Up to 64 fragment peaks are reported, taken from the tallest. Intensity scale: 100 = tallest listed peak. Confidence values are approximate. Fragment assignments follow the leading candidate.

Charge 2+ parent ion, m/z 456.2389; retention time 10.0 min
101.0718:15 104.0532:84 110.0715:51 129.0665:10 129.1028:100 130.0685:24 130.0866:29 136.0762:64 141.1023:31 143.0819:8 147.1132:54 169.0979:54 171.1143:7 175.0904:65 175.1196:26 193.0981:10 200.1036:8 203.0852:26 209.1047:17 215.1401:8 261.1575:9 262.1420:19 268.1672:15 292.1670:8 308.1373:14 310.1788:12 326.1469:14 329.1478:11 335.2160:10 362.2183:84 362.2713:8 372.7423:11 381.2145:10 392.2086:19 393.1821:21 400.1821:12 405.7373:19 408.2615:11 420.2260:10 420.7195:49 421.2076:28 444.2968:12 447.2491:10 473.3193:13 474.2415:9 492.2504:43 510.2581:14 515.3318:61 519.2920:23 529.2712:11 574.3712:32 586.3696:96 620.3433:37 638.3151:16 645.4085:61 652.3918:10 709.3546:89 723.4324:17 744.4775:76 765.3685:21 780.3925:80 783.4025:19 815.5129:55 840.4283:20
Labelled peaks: 147.1132: y(1) +K, 262.1420: y(2) +D, 393.1821: y(3) +M, 492.2504: y(4) +V, 620.3433: y(5) +K, 783.4025: y(6) +Y, 392.2086: y(6)^2, 840.4283: y(7) +G, 420.7195: y(7)^2, 129.0665: b(2) +AG, 420.2260: b(4) +YK, 519.2920: b(5) +V, 765.3685: b(7) +MD, 129.1028: y(1)-18, 130.0866: y(1)-17, 474.2415: y(4)-18, 101.0718: a(2), 104.0532: immonium M, 136.0762: immonium Y
Possible identities:
- AGYKVMDK	confident
Modified residues: none
Molecular formula: C40H66N10O12S
Calculated monoisotopic mass: 910.4582 Da
Matched intensity: 34%
Measured neutral mass: 910.463 Da
Specificity: one end was not made by the enzyme

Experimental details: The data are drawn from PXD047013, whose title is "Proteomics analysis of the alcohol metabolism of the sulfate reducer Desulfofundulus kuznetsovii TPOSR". The origin of the sample is Desulfofundulus sp. TPOSR. Recorded for this sample: strain: TPOSR (DSM 110707); genome: GCF_011393055.1; material: cells; treatment: lactate (20 mM) as electron donor; time: mid-exponential phase. The enzyme used for digestion was trypsin. Run on Orbitrap Exploris 480, fragmented with HCD.